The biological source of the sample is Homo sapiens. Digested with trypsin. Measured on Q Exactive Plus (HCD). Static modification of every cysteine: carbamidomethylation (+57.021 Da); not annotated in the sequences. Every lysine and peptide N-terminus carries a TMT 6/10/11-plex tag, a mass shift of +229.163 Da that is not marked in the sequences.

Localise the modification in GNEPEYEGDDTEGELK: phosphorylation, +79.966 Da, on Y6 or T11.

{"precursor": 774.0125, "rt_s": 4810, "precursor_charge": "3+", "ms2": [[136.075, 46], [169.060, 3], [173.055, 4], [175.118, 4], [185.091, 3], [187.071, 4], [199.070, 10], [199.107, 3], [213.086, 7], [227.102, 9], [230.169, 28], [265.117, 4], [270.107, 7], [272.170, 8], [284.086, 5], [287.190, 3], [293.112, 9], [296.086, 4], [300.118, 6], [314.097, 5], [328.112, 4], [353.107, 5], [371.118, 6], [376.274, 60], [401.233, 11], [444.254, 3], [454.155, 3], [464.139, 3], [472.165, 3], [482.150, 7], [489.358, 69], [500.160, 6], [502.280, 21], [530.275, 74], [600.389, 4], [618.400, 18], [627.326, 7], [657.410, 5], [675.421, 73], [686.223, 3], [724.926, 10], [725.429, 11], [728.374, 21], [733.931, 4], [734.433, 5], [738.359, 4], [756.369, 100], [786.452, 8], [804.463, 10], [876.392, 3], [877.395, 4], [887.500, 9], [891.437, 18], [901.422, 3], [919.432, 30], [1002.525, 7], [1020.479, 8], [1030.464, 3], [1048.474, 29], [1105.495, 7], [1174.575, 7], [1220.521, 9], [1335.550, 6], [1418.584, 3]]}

With the modification at T11, the peptide reads GNEPEYEGDDT[Phospho]EGELK. On the basis of b6 at 919.432, b7 at 1048.474 and b9 at 1220.521, the site that fits is T11, not Y6.

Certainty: 0.99
Peak identities: imm(Y) at 136.075; EG-H2O internal at 169.060; GD internal at 173.055; EG internal at 187.071; EP-CO internal at 199.107; EP internal at 227.102; whole tag at 230.169; EY-CO internal at 265.117; b1 at 287.190; EY internal at 293.112; y1 at 376.274; b2 at 401.233; y6-H3PO4++ at 444.254; y2 at 489.358; a3 at 502.280; b3 at 530.275; y3-H2O at 600.389; y3 at 618.400; b4 at 627.326; y4-H2O at 657.410; y4 at 675.421; a5 at 728.374; b5-H2O at 738.359; b5 at 756.369; y5-H2O at 786.452; y5 at 804.463; y6-H3PO4 at 887.500; a6 at 891.437; b6-H2O at 901.422; b6 at 919.432; y7-H3PO4 at 1002.525; a7 at 1020.479; b7-H2O at 1030.464; b7 at 1048.474; b8 at 1105.495; y9-H3PO4 at 1174.575; b9 at 1220.521; b10 at 1335.550; b11-H3PO4 at 1418.584